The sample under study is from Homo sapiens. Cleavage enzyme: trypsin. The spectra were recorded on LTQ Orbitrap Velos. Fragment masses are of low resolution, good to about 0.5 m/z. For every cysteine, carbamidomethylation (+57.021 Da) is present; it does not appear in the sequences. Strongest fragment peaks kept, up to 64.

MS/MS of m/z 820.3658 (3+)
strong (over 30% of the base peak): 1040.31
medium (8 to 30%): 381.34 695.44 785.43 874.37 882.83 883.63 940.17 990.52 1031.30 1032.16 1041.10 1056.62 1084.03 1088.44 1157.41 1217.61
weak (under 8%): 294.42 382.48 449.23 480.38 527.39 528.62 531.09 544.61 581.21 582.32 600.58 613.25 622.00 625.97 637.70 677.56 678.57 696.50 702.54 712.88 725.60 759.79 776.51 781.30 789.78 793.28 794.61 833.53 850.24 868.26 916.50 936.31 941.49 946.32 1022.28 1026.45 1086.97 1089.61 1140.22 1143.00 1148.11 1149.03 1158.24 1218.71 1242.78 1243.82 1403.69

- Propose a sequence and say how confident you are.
  1. GSEHLNSYEAEWDM[Oxidation]VNTVSFK	very high

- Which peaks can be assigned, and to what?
  381.34 -> y3, 382.48 -> y3 iso1, 480.38 -> y4, 622.00 -> y10++, 695.44 -> y6, 696.50 -> y6 iso1, 702.54 -> b12++, 712.88 -> y12-H2O++, 776.51 -> y7-H2O, 794.61 -> y7, 833.53 -> b14++, 882.83 -> b15++, 940.17 -> b16++, 941.49 -> y8, 990.52 -> b17++, 1031.30 -> b18-H2O++, 1040.31 -> b18++, 1056.62 -> y9, 1088.44 -> b10, 1089.61 -> b10 iso1, 1148.11 -> b20-H2O++, 1157.41 -> b20++, 1217.61 -> b11, 1218.71 -> b11 iso1, 1242.78 -> y10, 1243.82 -> y10 iso1, 1403.69 -> b12

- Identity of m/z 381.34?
  The peak at m/z 381.34 is y3: the last 3 residues (SFK), charge 1+.

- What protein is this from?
  TBC1 domain family member 15 (TBC1D15, Q8TC07), residues 87 to 107.